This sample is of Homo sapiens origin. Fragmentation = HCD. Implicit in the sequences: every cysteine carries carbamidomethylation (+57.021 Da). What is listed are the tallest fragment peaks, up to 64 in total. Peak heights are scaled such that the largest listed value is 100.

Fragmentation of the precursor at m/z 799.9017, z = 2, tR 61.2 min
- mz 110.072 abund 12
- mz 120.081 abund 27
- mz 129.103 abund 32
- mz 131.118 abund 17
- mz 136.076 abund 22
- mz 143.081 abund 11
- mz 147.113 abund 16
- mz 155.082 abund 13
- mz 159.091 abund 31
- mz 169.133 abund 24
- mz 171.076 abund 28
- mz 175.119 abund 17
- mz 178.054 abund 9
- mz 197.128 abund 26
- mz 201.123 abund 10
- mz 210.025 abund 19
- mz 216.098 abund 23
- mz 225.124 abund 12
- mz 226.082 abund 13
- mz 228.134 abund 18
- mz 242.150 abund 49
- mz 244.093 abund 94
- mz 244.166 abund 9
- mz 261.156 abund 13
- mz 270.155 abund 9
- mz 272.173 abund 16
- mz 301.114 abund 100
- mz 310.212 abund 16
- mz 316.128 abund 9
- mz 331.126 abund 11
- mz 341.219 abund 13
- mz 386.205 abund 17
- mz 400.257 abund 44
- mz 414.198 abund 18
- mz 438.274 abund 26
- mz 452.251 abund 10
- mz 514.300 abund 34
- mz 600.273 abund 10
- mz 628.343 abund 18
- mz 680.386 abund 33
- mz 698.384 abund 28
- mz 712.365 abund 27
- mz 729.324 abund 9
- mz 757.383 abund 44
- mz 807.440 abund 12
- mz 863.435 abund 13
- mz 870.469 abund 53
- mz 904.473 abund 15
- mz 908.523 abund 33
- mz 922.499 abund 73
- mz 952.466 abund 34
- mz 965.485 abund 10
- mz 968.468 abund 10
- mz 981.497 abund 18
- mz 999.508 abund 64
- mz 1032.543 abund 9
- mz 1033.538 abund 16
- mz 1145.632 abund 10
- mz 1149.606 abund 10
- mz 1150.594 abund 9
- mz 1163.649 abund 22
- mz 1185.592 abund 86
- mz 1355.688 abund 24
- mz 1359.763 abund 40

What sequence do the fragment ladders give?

Precursor at m/z 799.9017 and 2+, hence neutral mass 1597.789 Da.

In the y series, reading runs from the C-terminus and begins at water plus a proton (19.018):
y1 147.113: +128.095 = K
y? 400.257: +253.144 = a mass that would fit P + R
y? 514.300: +114.043 = N
y? 628.343: +114.043 = N
y? 757.383: +129.040 = E
y? 870.469: +113.086 = L/I
y? 999.508: +129.039 = E
y? 1185.592: +186.084 = W
y? 1355.688: +170.096 = a mass that would fit A + V, or G + L/I
MH+ - last y ion: 243.11 = a mass that would fit D + K, or G + W

b ladder from the N-terminus, baseline proton = 1.007:
b2 244.093: +243.086 = a mass that would fit D + Q, or E + N, or G + W
b3 301.114: +57.021 = G
b4 414.198: +113.084 = L/I
b5 600.273: +186.075 = W
b6 729.324: +129.051 = E

Together the steps give [243.086]GLWELENN[253.144]K, with each open stretch written as its mass. Each L may be isoleucine.

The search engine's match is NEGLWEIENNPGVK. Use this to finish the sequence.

NE accounts for the 243.086 gap (calc. 243.086).
PGV accounts for the 253.144 gap (calc. 253.143).
Its calculated mass is 1597.774 Da, and the precursor gives 1597.789.

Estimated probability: 90%
What each peak is:
m/z 147.11: y(1)
m/z 400.26: y(4)
m/z 514.30: y(5)
m/z 628.34: y(6)
m/z 757.38: y(7)
m/z 870.47: y(8)
m/z 999.51: y(9)
m/z 1185.59: y(10)
m/z 1355.69: y(12)
m/z 244.09: b(2)
m/z 301.11: b(3)
m/z 414.20: b(4)
m/z 600.27: b(5)
m/z 729.32: b(6)
m/z 129.10: y(1)-18
m/z 981.50: y(9)-18
m/z 226.08: b(2)-18
m/z 216.10: a(2)
m/z 386.21: a(4)
m/z 155.08: internal PG
m/z 316.13: internal WE
m/z 159.09: immonium W